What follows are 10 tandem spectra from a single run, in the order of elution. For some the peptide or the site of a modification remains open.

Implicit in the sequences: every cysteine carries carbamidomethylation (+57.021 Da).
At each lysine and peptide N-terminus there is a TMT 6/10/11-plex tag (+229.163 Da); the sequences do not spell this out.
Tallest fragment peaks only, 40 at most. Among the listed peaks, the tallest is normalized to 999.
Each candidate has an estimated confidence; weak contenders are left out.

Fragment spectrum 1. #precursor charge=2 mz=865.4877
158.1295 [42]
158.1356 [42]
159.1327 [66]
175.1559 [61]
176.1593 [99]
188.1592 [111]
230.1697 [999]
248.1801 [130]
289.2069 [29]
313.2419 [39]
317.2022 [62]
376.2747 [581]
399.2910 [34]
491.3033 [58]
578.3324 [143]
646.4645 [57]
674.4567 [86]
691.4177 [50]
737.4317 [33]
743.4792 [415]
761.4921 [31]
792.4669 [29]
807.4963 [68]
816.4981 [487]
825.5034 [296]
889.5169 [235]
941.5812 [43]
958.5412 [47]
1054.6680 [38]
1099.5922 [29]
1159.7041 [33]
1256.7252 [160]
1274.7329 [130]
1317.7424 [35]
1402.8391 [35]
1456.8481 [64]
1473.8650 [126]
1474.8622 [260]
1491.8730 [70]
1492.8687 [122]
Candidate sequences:
- SKS(ph)PTISDK, confident, 99%
Interpreted peaks: {"230.1697": "tag ion", "289.2069": "a1", "317.2022": "b1", "376.2747": "y1", "491.3033": "y2", "578.3324": "y3", "646.4645": "a2", "674.4567": "b2", "691.4177": "y4", "743.4792": "b3-H3PO4", "792.4669": "y5", "816.4981": "p-H3PO4(2+)", "889.5169": "y6", "941.5812": "b5-H3PO4", "958.5412": "y7-H3PO4", "1054.6680": "b6-H3PO4", "1256.7252": "b8-H3PO4"}

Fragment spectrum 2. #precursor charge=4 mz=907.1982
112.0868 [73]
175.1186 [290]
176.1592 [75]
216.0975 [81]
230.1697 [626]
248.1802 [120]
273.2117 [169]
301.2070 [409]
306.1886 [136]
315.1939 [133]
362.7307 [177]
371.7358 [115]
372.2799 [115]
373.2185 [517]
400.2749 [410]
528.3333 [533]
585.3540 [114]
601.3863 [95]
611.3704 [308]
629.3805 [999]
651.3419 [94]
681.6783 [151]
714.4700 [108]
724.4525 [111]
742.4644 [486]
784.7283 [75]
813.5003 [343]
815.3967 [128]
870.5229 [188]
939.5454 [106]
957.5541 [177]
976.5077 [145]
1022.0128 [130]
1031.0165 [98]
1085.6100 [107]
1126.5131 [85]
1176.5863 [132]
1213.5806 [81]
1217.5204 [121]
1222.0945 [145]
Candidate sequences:
- AVQTLAGSQPTSDKPSQRPSESTNCS(ph)PTR, likely, 65%
- AVQTLAGSQPTSDKPSQRPSES(ph)TNCSPTR, unlikely, 10%
- AVQTLAGSQPTSDKPSQRPSEST(ph)NCSPTR, unlikely, 5%
- something else, unlikely, 20%
Too few site-determining ions to place the modification firmly.
Interpreted peaks (first sequence): {"112.0868": "immonium R-NH3", "175.1186": "y1", "216.0975": "internal SQ", "230.1697": "tag ion", "273.2117": "a1", "301.2070": "b1", "372.2799": "a2", "373.2185": "y3", "400.2749": "b2", "528.3333": "b3", "601.3863": "a4", "611.3704": "b4-H2O", "629.3805": "b4", "714.4700": "a5", "724.4525": "b5-H2O", "742.4644": "b5", "813.5003": "b6", "870.5229": "b7", "939.5454": "b8-H2O", "957.5541": "b8", "1022.0128": "y16-H3PO4(2+)", "1085.6100": "b9", "1217.5204": "y11-H3PO4", "1222.0945": "y20-H3PO4(2+)"}

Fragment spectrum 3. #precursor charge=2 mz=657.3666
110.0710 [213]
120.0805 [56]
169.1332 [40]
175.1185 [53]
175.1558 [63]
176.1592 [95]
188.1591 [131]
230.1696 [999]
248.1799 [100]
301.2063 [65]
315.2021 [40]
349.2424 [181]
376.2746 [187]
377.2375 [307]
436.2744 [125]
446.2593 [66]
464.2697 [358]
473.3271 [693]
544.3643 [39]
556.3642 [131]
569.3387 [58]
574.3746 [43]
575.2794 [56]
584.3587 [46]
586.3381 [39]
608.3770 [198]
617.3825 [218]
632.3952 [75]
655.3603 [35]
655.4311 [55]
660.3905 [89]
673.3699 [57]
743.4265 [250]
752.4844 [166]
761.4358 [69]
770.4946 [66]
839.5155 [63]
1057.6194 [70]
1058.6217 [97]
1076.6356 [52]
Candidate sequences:
- FSPVT(ph)PK, confident, 99%
Interpreted peaks: {"120.0805": "immonium F", "230.1696": "tag ion", "349.2424": "a1", "376.2746": "y1", "377.2375": "b1", "436.2744": "a2", "446.2593": "b2-H2O", "464.2697": "b2", "473.3271": "y2", "556.3642": "y3-H3PO4", "608.3770": "p-H3PO4(2+)", "632.3952": "a4", "655.4311": "y4-H3PO4", "660.3905": "b4", "743.4265": "b5-H3PO4", "752.4844": "y5-H3PO4", "839.5155": "y6-H3PO4"}

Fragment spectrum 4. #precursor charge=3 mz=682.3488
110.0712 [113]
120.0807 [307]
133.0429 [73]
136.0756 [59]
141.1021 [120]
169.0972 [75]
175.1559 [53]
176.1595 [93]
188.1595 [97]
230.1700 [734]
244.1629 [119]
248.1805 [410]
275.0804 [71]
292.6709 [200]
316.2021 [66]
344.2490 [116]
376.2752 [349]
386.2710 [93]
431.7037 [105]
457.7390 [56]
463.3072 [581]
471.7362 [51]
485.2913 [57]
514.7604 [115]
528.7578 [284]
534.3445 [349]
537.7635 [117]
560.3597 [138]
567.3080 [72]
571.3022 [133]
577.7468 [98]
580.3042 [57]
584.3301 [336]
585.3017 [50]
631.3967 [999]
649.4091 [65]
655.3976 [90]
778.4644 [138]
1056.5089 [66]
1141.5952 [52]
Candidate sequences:
- RES(ph)PTCNLFPASK, confident, 99%
Interpreted peaks: {"120.0807": "immonium F", "133.0429": "immonium C(cam)", "141.1021": "internal PA-CO", "169.0972": "internal PA", "230.1700": "tag ion", "275.0804": "internal CN", "292.6709": "b3-H3PO4(2+)", "316.2021": "y4(2+)", "376.2752": "y1", "386.2710": "b1", "431.7037": "b5-H2O(2+)", "463.3072": "y2", "471.7362": "b6-H3PO4(2+)", "528.7578": "b7-H3PO4(2+)", "534.3445": "y3", "577.7468": "b7(2+)", "584.3301": "b3-H3PO4", "585.3017": "b8-H3PO4(2+)", "631.3967": "y4", "778.4644": "y5", "1056.5089": "b7-H3PO4"}

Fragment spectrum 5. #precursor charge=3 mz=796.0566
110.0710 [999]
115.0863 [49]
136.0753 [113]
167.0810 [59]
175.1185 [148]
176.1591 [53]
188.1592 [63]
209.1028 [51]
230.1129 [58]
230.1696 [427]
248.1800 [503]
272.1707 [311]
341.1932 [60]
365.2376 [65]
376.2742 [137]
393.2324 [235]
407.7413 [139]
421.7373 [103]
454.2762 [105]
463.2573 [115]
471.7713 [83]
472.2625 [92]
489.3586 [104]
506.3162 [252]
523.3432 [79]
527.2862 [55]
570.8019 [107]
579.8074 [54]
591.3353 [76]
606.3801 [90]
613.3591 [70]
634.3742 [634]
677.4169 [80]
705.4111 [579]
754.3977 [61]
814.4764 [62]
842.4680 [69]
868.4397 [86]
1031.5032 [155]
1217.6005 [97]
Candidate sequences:
- YLQAHTQSVYNYHLS(ph)PR, confident, 99%
Interpreted peaks: {"110.0710": "immonium H", "136.0753": "immonium Y", "175.1185": "y1", "209.1028": "internal AH", "230.1129": "internal TQ", "230.1696": "tag ion", "272.1707": "y2", "341.1932": "y3-H3PO4", "365.2376": "a1", "393.2324": "b1", "421.7373": "b5(2+)", "454.2762": "y4-H3PO4", "463.2573": "b6-H2O(2+)", "472.2625": "b6(2+)", "506.3162": "b2", "527.2862": "b7-H2O(2+)", "570.8019": "b8-H2O(2+)", "579.8074": "b8(2+)", "591.3353": "y5-H3PO4", "606.3801": "a3", "634.3742": "b3", "677.4169": "a4", "705.4111": "b4", "754.3977": "y6-H3PO4", "814.4764": "a5", "842.4680": "b5", "868.4397": "y7-H3PO4", "1031.5032": "y8-H3PO4", "1217.6005": "y10-H3PO4"}

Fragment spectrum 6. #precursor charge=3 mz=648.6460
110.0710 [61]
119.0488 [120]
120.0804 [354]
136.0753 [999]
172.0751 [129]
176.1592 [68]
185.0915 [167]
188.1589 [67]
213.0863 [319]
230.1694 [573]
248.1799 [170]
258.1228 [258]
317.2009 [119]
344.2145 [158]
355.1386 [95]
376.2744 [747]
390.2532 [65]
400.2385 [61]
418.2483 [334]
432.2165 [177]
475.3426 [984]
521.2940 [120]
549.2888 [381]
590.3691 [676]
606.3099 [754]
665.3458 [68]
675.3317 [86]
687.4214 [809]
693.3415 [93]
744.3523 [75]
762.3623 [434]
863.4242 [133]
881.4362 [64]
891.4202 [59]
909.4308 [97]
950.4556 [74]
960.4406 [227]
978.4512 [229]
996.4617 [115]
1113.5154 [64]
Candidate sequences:
- STMGSS(ph)FSYPDVK, likely, 80%
- STMGSSFS(ph)YPDVK, unlikely, 10%
Too few site-determining ions to place the modification firmly.
Interpreted peaks (first sequence): {"120.0804": "immonium F", "136.0753": "immonium Y", "185.0915": "internal PD-CO", "213.0863": "internal PD", "230.1694": "tag ion", "317.2009": "b1", "344.2145": "y4(2+)", "376.2744": "y1", "390.2532": "a2", "400.2385": "b2-H2O", "418.2483": "b2", "475.3426": "y2", "521.2940": "a3", "549.2888": "b3", "590.3691": "y3", "606.3099": "b4", "665.3458": "a5", "675.3317": "b5-H2O", "687.4214": "y4", "693.3415": "b5", "762.3623": "b6-H3PO4", "909.4308": "b7-H3PO4", "996.4617": "b8-H3PO4"}

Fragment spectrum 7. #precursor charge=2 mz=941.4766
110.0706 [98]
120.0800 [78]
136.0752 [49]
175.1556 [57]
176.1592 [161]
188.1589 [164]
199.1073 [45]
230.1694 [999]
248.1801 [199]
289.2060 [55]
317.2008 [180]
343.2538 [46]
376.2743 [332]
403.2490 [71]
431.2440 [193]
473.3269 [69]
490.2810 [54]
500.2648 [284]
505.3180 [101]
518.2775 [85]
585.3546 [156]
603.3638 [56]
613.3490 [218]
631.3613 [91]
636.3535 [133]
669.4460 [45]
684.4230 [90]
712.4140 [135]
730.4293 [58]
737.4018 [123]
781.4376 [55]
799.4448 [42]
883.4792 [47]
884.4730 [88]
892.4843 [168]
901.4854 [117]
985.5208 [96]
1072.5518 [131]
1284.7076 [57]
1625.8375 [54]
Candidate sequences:
- SNS(ph)LVSTFTMEK, possible, 55%
- SNSLVS(ph)TFTMEK, possible, 45%
Too few site-determining ions to place the modification firmly.
Interpreted peaks (first sequence): {"120.0800": "immonium F", "230.1694": "tag ion", "289.2060": "a1", "317.2008": "b1", "376.2743": "y1", "403.2490": "a2", "431.2440": "b2", "500.2648": "b3-H3PO4", "505.3180": "y2", "613.3490": "b4-H3PO4", "636.3535": "y3", "712.4140": "b5-H3PO4", "737.4018": "y4", "799.4448": "b6-H3PO4", "884.4730": "y5", "892.4843": "p-H3PO4(2+)", "985.5208": "y6", "1072.5518": "y7", "1284.7076": "y9"}

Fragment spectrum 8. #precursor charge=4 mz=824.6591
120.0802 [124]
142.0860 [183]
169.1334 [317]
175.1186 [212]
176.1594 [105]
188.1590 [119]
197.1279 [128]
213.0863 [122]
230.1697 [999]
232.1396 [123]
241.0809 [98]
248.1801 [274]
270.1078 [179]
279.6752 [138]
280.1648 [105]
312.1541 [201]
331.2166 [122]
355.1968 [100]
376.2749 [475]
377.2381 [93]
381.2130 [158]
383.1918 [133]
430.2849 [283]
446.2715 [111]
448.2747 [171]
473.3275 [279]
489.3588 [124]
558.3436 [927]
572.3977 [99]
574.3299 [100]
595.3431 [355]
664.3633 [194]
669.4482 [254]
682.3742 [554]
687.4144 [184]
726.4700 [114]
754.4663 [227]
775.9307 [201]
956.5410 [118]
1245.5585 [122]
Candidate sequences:
- TVQPVAMGPDGLPVDASSVSNNY(ph)IQTLGR, probable, 85%
- TVQPVAMGPDGLPVDASSVS(ph)NNYIQTLGR, unlikely, 5%
Too few site-determining ions to place the modification firmly.
Interpreted peaks (first sequence): {"175.1186": "y1", "230.1697": "tag ion", "232.1396": "y2", "270.1078": "internal GPD", "312.1541": "internal PVD", "331.2166": "b1", "383.1918": "internal PDGL", "430.2849": "b2", "446.2715": "y4", "558.3436": "b3", "574.3299": "y5", "687.4144": "y6", "726.4700": "a5", "754.4663": "b5", "956.5410": "b7", "1245.5585": "y10"}

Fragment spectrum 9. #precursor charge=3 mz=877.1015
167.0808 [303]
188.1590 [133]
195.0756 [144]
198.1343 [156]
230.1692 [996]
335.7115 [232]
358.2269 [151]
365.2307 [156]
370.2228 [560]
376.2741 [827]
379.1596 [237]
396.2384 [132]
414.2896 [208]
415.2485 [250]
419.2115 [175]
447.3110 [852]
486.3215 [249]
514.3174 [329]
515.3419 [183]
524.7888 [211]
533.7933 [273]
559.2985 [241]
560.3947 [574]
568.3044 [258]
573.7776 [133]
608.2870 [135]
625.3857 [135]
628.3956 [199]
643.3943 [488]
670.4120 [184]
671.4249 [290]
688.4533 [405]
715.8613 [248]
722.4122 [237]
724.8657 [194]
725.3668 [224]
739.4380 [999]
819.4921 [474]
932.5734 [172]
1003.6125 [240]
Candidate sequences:
- GAGVRS(ph)PPDS(ph)PTDALMQLAK, probable, 90%
- GAGVRS(ph)PPDSPT(ph)DALMQLAK, unlikely, 10%
Too few site-determining ions to place the modification firmly.
Interpreted peaks (first sequence): {"230.1692": "tag ion", "335.7115": "b5(2+)", "358.2269": "b2", "370.2228": "b6-H3PO4(2+)", "376.2741": "y1", "415.2485": "b3", "419.2115": "b6(2+)", "447.3110": "y2", "486.3215": "a4", "514.3174": "b4", "524.7888": "b9-H3PO4(2+)", "560.3947": "y3", "573.7776": "b9(2+)", "608.2870": "b10-H3PO4(2+)", "670.4120": "b5", "671.4249": "y4-NH3", "688.4533": "y4", "739.4380": "b6-H3PO4", "819.4921": "y5", "932.5734": "y6", "1003.6125": "y7"}

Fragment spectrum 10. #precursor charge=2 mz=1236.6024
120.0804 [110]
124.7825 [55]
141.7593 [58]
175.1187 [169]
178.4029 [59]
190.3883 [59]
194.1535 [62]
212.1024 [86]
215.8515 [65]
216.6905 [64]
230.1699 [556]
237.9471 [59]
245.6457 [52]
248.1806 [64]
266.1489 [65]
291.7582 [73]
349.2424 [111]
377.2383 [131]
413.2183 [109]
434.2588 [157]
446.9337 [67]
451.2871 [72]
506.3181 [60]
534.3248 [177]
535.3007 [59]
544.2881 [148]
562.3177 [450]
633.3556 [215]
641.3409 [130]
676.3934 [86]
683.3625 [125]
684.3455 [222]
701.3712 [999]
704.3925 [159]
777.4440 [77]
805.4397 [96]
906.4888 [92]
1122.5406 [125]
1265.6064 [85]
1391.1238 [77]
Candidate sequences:
- FGQAATMEGIGAIGGT(ph)PPAFNR, probable, 90%
Interpreted peaks: {"120.0804": "immonium F", "175.1187": "y1", "230.1699": "tag ion", "266.1489": "internal PPA", "349.2424": "a1", "377.2383": "b1", "413.2183": "internal PPAF", "434.2588": "b2", "534.3248": "a3", "562.3177": "b3", "633.3556": "b4", "676.3934": "a5", "684.3455": "y6-NH3", "701.3712": "y6", "704.3925": "b5", "777.4440": "a6", "805.4397": "b6", "1122.5406": "b9"}

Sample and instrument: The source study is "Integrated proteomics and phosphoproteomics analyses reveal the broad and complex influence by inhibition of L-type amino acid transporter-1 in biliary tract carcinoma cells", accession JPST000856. Source species: Homo sapiens. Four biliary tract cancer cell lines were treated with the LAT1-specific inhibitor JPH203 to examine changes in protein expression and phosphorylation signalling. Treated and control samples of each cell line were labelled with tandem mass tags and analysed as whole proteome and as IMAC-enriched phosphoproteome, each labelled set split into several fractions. The sample: strain: KKU-213; material: biliary tract cancer cells; extract: IMAC phosphopeptide enrichment. Digestion: trypsin. Source instrument: Q Exactive.